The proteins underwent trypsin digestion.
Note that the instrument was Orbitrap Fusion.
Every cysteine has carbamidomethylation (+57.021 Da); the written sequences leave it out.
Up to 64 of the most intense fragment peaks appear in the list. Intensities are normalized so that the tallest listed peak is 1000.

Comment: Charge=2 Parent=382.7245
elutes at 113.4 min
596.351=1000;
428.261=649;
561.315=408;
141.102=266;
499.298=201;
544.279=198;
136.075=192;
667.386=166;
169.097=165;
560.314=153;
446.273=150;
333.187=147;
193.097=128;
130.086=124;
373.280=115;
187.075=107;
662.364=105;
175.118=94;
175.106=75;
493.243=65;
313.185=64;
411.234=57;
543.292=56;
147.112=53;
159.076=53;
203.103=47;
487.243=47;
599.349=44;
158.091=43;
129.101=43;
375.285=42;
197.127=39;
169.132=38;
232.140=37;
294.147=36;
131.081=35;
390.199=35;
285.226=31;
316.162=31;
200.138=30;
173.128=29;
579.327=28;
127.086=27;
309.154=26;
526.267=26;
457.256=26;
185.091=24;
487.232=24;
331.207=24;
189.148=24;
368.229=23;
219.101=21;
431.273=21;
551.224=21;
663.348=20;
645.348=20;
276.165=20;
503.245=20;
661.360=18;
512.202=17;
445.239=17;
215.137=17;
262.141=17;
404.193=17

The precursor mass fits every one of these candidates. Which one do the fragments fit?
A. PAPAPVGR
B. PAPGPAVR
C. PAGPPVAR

Answer: A
For the b and y ions, the match counts are 8 for A, 5 for B and 4 for C.

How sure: near certain, 99%
Ions assigned:
175.118 → y(1)
232.140 → y(2)
331.207 → y(3)
428.261 → y(4)
499.298 → y(5)
596.351 → y(6)
667.386 → y(7)
169.097 → b(2)
158.091 → y(1)-17
411.234 → y(4)-17
579.327 → y(6)-17
141.102 → a(2)
169.132 → int(PV-28)
197.127 → int(PV)